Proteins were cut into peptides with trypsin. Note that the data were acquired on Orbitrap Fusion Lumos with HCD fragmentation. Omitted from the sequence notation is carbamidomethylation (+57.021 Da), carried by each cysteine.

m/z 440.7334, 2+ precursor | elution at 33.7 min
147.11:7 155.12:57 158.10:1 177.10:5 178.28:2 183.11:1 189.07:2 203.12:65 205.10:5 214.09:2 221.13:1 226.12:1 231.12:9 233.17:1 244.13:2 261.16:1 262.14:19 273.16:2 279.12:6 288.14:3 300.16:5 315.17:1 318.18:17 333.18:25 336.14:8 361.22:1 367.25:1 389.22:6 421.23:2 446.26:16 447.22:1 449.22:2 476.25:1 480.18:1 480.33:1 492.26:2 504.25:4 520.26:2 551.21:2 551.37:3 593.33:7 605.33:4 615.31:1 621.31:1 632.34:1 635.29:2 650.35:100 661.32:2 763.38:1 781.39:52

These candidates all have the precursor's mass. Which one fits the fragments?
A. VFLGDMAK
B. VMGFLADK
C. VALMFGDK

Candidate B: VMGFLADK.

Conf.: 99%
Labelled peaks: 147.11 = y1+; 177.10 = internal GF-CO; 189.07 = internal MG; 203.12 = a2+; 205.10 = internal GF; 231.12 = b2+; 233.17 = internal FL-CO; 244.13 = y2-H2O+; 261.16 = internal FL; 262.14 = y2+; 288.14 = b3+; 300.16 = internal LAD; 315.17 = y3-H2O+; 318.18 = internal GFL; 333.18 = y3+; 336.14 = internal MGF; 389.22 = internal GFLA; 446.26 = y4+; 447.22 = internal FLAD; 449.22 = internal MGFL; 593.33 = y5+; 632.34 = y6-H2O+; 650.35 = y6+; 763.38 = y7-H2O+; 781.39 = y7+